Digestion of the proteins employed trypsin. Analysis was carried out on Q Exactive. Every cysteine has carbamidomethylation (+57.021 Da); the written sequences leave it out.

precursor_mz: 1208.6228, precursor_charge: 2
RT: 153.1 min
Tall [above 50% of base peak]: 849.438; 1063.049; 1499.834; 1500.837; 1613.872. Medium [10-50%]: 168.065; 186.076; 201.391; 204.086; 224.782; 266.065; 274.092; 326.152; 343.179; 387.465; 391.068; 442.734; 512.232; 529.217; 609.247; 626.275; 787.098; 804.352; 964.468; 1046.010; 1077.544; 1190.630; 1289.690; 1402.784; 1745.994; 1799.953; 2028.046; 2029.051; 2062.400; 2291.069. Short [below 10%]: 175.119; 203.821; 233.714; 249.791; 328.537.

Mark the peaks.
mz,ion
175.119,y1
849.438,y6
964.468,y7
1077.544,y8
1190.630,y9
1289.690,y10
1402.784,y11
1499.834,y12
1613.872,y13
1799.953,y14
2028.046,y16
1063.049,y17 2+
326.152,int PPM
512.232,int PPMW
529.217,int PMWN
626.275,int PPMWN
1500.837,y12 iso1

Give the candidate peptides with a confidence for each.
- GSFPPMWNPIVLLDFNNLWR [firm, 99%]

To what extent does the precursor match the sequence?
Theoretical m/z = 1208.6172, thus error = +4.7 ppm.